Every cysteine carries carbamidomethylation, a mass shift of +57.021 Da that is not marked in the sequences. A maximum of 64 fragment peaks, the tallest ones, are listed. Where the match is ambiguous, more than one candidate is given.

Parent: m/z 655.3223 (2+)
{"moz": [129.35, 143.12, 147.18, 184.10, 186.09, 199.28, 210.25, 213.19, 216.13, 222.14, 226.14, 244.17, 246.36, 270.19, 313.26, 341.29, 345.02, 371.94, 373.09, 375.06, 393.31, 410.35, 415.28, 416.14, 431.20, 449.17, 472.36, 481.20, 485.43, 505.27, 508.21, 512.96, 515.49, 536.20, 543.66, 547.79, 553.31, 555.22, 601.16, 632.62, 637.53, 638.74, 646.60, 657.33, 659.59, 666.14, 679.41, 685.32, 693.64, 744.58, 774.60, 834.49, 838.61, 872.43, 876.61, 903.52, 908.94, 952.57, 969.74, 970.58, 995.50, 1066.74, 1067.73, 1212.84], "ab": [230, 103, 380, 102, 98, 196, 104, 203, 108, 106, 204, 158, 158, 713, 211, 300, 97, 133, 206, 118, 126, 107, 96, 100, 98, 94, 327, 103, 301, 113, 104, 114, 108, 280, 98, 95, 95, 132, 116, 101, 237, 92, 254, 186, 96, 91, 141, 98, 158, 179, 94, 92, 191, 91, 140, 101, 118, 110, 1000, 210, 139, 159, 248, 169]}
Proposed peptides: {"PGDAPQSNAPEVK": "secure"}
Modified residues: none
Molecular formula: C55H88N16O21
Monoisotopic mass: 1308.6310 Da
Precursor mass error: -0.7 ppm
Backbone bonds with an ion: 10 of 12
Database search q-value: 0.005
Protein: AlgP-related protein (DR_1480, Q9RUB1)
Observed mass: 1308.630 Da
Annotated peaks:
- 969.74: y9
- 270.19: b3
- 147.18: y1
- 472.36: y4
- 485.43: y9++
- 341.29: b4
- 646.60: precursor-H2O++
- 129.35: y1-H2O
- 313.26: a4
- 970.58: y9 iso1
- 373.09: y7++
- 838.61: b9
- 657.33: y6
- 744.58: y7
- 1212.84: y12
- 246.36: y2
- 952.57: y9-NH3
- 410.35: a5
- 543.66: y5
- 872.43: y8

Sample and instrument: Proteolysis: trypsin. The peptide ions were fragmented by HCD. Low-resolution MS/MS; allow 0.5 m/z on fragment masses.